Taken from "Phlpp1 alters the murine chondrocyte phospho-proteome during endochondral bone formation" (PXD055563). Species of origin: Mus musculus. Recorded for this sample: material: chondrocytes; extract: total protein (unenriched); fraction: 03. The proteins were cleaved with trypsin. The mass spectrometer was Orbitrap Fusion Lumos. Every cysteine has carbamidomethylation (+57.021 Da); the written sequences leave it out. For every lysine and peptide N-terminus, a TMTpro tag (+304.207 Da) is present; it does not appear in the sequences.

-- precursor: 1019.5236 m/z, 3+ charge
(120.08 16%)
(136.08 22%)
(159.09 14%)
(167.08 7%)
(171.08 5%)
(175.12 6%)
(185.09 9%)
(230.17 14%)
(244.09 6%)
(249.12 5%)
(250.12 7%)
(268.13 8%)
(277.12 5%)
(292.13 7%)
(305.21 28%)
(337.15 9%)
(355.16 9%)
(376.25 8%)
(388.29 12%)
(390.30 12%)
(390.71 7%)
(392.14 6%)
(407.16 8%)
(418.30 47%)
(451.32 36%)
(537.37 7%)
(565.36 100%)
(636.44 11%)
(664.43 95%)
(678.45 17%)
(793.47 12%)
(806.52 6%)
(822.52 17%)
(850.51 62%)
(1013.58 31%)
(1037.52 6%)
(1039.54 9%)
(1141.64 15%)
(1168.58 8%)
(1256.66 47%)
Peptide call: LFVWYQDPSTSLFEDMDLNK
Reliability: 0.99
Formula: C129[13C]14H212N26[15N]4O41S | Calculated monoisotopic mass: 3055.5498 Da | Bond coverage: 12 of 19 | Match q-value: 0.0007 | Protein match: Peptidyl-prolyl cis-trans isomerase FKBP10 (Fkbp10, Q61576) | Location: 493-512 | Species: Mus musculus | Measured neutral mass: 3055.549 Da | Order taken from the database: P8-F13, D15-M16, L18-N19
Annotated peaks:
451.32: y1
678.45: y3
793.47: y4
1039.54: y6
1168.58: y7
418.30: b1
565.36: b2
664.43: b3
850.51: b4
1013.58: b5
1141.64: b6
1256.66: b7
390.30: a1
537.37: a2
636.44: a3
822.52: a4
167.08: internal-PS-H2O
185.09: internal-PS
244.09: internal-QD
249.12: internal-FE-CO
277.12: internal-FE
292.13: internal-YQ
392.14: internal-FED
407.16: internal-YQD
120.08: immonium F
136.08: immonium Y
159.09: immonium W
305.21: tag ion